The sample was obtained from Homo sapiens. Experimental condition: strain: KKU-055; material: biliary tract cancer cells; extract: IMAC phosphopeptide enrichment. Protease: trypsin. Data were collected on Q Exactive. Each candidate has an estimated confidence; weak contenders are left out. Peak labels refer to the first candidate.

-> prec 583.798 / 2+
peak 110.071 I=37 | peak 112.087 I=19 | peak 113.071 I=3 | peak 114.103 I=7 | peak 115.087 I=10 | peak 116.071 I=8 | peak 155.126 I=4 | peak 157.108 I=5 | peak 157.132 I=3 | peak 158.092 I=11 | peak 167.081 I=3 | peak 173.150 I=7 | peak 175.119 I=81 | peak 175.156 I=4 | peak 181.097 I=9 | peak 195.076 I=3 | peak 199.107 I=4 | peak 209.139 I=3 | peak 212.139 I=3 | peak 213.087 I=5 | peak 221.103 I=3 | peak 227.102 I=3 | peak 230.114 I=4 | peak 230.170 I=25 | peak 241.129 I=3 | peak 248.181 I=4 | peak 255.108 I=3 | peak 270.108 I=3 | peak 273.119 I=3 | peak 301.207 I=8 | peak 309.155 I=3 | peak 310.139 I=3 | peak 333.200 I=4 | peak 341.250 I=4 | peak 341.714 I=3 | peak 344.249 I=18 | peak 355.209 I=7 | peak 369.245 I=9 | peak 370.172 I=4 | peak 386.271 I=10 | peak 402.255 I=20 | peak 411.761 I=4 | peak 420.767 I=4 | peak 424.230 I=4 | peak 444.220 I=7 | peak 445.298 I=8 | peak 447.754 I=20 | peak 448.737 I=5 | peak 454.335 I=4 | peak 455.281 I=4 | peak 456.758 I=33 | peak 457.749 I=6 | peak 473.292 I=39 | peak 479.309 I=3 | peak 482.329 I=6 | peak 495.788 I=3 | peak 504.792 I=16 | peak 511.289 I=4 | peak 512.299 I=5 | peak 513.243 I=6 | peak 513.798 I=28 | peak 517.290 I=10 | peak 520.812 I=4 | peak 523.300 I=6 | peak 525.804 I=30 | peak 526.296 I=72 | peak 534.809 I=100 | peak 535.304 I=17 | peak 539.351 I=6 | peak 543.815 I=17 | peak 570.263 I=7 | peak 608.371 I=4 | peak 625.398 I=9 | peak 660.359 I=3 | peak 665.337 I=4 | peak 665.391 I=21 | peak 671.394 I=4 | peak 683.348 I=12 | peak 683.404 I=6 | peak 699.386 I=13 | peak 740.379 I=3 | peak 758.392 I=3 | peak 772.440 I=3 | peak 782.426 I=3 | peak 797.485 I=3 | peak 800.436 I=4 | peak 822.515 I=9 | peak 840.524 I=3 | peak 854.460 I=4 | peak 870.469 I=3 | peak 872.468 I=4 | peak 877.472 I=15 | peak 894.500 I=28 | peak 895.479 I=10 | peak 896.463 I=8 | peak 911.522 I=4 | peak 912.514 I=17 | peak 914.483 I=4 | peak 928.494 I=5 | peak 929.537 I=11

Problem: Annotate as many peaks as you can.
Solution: [(112.087, "immonium R-NH3"), (157.108, "y1-H2O"), (158.092, "y1-NH3"), (175.119, "y1"), (230.170, "tag ion"), (270.108, "internal-GPD"), (273.119, "y2-NH3"), (341.714, "b5-H3PO4 2+"), (370.172, "y3-NH3"), (386.271, "b1"), (444.220, "y4"), (447.754, "b7-H3PO4 2+"), (482.329, "b2-NH3"), (513.243, "y5-H3PO4"), (534.809, "p-H3PO4 2+"), (539.351, "b3-NH3"), (570.263, "y6-H3PO4"), (625.398, "b4-H3PO4"), (683.348, "y7-H3PO4"), (894.500, "b7-H3PO4")]

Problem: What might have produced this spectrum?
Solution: {"[+229.1629]-RLGS[+79.9663]GPDR": "99%"}

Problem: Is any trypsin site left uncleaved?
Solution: 1 skipped, after R1.

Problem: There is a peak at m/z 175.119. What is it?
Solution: m/z 175.119 = y1; the last residue (R), charge 1+.

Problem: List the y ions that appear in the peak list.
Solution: y1 and y4.